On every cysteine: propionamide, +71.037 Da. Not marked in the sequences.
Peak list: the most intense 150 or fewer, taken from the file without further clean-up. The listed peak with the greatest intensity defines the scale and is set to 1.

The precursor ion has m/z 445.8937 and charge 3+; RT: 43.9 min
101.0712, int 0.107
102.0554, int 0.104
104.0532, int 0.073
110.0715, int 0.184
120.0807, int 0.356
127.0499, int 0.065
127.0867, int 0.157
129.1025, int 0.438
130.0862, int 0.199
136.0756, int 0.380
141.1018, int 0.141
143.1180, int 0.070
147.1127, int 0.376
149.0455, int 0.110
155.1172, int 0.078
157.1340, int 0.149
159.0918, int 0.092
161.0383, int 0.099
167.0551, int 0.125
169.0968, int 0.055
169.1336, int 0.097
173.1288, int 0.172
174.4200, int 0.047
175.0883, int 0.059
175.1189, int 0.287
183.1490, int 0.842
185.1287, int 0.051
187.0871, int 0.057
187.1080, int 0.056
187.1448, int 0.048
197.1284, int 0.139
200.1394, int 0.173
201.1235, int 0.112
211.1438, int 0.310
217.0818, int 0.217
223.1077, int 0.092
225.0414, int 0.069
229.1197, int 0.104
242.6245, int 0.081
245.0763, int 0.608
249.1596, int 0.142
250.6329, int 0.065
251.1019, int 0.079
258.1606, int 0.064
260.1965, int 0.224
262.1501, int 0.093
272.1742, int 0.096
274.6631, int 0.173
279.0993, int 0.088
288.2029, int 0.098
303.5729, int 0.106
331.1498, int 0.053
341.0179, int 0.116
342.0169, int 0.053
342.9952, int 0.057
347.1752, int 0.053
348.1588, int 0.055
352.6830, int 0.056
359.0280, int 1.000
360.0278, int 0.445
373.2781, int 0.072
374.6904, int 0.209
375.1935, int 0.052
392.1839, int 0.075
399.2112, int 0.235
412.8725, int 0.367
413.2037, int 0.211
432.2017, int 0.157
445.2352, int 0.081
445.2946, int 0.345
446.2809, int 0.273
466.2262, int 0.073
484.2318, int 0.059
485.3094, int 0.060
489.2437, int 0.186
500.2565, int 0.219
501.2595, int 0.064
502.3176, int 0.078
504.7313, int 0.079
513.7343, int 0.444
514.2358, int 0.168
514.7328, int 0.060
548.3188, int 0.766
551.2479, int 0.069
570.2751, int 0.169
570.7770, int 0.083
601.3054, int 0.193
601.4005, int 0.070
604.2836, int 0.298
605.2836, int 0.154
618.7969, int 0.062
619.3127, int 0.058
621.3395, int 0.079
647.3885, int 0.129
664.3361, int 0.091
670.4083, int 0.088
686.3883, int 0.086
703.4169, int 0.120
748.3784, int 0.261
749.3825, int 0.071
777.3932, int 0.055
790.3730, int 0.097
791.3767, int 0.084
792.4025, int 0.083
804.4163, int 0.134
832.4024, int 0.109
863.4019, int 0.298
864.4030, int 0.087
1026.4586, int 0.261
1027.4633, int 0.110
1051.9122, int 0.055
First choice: VPIYDFTTHSR
Assignment confidence: 0.99
Mods: none | Theoretical neutral mass: 1334.6619 Da | Mass error: -2.0 ppm | Intensity explained: 31% | Backbone bonds with an ion: 10 of 10 | Protein's organism: Bos taurus | Residues the ladder does not order: none
Ions assigned: 110.0715 immonium H; 120.0807 immonium F; 136.0756 immonium Y; 169.1336 a2; 175.1189 y1; 197.1284 b2; 250.6329 y4^2+; 262.1501 y2; 374.6904 y6^2+; 375.1935 y6^2+ 13C; 392.1839 IYD internal; 399.2112 y3; 412.8725 y10^3+; 413.2037 y10^3+ 13C; 432.2017 y7^2+; 500.2565 y4; 501.2595 y4 13C; 504.7313 y8-H2O^2+; 513.7343 y8^2+; 514.2358 y8^2+ 13C; 514.7328 y8^2+ 13C2; 570.2751 y9^2+; 570.7770 y9^2+ 13C; 601.3054 y5; 618.7969 y10^2+; 748.3784 y6; 749.3825 y6 13C; 863.4019 y7; 864.4030 y7 13C; 1026.4586 y8; 1027.4633 y8 13C

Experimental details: The material is from Bos taurus. Conditions of this sample: strain: German Holstein; material: kidney cortex and medulla; medium: total mixed ration, 15% crude protein. Proteins were cut into peptides with trypsin. Mass spectrometer used: Q Exactive HF.